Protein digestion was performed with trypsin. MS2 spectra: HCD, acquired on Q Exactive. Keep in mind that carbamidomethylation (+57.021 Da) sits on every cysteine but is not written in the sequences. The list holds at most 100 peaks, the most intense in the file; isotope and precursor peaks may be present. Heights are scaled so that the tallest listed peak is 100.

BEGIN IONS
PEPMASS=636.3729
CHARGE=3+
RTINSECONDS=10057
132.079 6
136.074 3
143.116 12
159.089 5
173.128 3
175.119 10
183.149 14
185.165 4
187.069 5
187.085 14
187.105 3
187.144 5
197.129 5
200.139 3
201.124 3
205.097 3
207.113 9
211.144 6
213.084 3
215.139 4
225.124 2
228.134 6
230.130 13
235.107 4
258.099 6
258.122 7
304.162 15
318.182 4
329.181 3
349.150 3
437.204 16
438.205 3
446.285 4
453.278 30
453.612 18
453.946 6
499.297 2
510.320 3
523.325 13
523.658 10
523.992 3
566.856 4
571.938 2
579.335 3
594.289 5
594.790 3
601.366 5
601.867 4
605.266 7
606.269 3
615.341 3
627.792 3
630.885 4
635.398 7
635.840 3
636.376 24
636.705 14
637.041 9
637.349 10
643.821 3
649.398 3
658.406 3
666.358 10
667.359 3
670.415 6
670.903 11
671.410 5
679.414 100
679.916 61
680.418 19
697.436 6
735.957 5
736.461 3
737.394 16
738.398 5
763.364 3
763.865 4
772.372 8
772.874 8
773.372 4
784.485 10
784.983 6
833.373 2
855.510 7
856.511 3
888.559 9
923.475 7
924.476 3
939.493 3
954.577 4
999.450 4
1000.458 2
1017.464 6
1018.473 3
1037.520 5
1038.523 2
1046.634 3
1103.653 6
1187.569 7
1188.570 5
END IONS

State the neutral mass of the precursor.
Take the m/z, subtract 1.00728, multiply what remains by 3, and you get 1906.097 Da.

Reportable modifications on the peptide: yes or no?
Yes, this peptide carries cyclisation to pyroglutamate on the N-terminus.

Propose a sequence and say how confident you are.
  [Gln->pyro-Glu]-QLDPLPQLQPLRPRPR	secure, 99%

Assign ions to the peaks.
175.119 y1; 197.129 a2; 207.113 b2-H2O; 225.124 b2; 437.204 b4; 438.205 b4 M+1; 446.285 y7++; 510.320 y8++; 523.325 y13+++; 523.658 y13+++ M+1; 523.992 y13+++ M+2; 566.856 y9++; 630.885 y10++; 636.376 precursor+++; 636.705 precursor+++ M+1; 637.041 precursor+++ M+2; 670.903 y11-NH3++; 671.410 y11-NH3++ M+1; 679.414 y11++; 679.916 y11++ M+1; 680.418 y11++ M+2; 735.957 y12++; 736.461 y12++ M+1; 784.485 y13++; 784.983 y13++ M+1
Another precursor seems to contribute: GFIVGTPLALQR (2+), giving 205.097 b2; 318.182 b3; 697.436 y6; 855.510 y8; 954.577 y9